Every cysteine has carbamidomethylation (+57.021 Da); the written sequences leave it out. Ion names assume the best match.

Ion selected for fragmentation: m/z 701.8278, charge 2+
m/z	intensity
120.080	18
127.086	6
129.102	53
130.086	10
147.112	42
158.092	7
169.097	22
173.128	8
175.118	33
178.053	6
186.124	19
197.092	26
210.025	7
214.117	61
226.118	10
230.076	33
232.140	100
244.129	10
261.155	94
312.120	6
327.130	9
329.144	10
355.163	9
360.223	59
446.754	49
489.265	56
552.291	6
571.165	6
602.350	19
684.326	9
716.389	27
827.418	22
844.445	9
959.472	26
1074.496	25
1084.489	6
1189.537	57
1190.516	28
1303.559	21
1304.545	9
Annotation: {"y1-H2O+": 129.102, "y1-NH3+": 130.086, "y1+": 147.112, "a2+": 186.124, "b2-NH3+": 197.092, "b2+": 214.117, "int ND": 230.076, "y2-NH3+": 244.129, "y2+": 261.155, "b3-NH3+": 312.120, "b3+": 329.144, "y3+": 360.223, "y4+": 489.265, "y5+": 602.350, "y6+": 716.389, "y7-NH3+": 827.418, "y7+": 844.445, "y8+": 959.472, "y9+": 1074.496, "y10+": 1189.537, "y11+": 1303.559}
Top hit: VNDDDQNLEVNK (0.99)
Modifications: none
Monoisotopic mass: 1401.6372 Da
Precursor error: +2.7 ppm
Share of listed intensity explained: 66%
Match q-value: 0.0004
Organism: Dictyostelium discoideum
Order taken from the database: none

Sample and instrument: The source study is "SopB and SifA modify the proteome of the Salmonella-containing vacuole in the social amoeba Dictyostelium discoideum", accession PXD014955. Species in the dataset: Dictyostelium discoideum and Salmonella enterica subsp. enterica serovar Typhimurium str. 14028S. Sample conditions: fraction: gel slice 3. Protease for the digest: trypsin. The fragmentation method was HCD, and the measurements were made on Q Exactive.